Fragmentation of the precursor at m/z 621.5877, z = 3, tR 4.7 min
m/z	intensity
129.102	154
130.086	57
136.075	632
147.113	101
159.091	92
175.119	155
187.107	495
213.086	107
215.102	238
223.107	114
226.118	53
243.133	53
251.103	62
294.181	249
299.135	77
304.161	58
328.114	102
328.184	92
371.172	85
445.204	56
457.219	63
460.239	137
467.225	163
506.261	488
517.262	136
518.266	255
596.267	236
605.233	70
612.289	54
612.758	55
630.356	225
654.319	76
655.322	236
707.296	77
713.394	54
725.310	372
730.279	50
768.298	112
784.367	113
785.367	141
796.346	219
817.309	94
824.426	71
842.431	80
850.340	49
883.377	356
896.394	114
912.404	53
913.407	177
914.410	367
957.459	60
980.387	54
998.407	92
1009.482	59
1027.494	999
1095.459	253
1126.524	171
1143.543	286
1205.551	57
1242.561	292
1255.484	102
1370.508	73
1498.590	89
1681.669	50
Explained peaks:
175.12	y1
304.16	y2
467.23	y3
596.27	y4
725.31	y5
796.35	y6
883.38	y7
998.41	y8
1095.46	y9
1255.48	y10
1370.51	y11
850.34	y14²⁺
251.10	b2
768.30	b6
707.30	y5-H2O
1681.67	y14-H2O
223.11	a2
445.20	int. SNKD
136.08	immonium Y
Candidate: YSNKDC[Carbamidomethyl]PDSAEEYER 0.99
Molecular formula: C76H111N21O32S
Monoisotopic mass: 1861.7425 Da
Precursor error: -0.6 ppm
Matched intensity: 31%
Cleavages seen: 13 of 14
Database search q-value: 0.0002
Observed mass: 1861.741 Da
Order not fixed by the main ion series: N3-K4

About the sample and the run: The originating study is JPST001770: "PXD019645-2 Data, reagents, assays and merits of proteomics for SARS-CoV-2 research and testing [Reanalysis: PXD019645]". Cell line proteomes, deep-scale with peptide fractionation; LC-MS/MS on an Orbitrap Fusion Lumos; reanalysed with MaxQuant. The proteins had been digested by trypsin. The mass spectrometer used for acquisition was Orbitrap Fusion Lumos.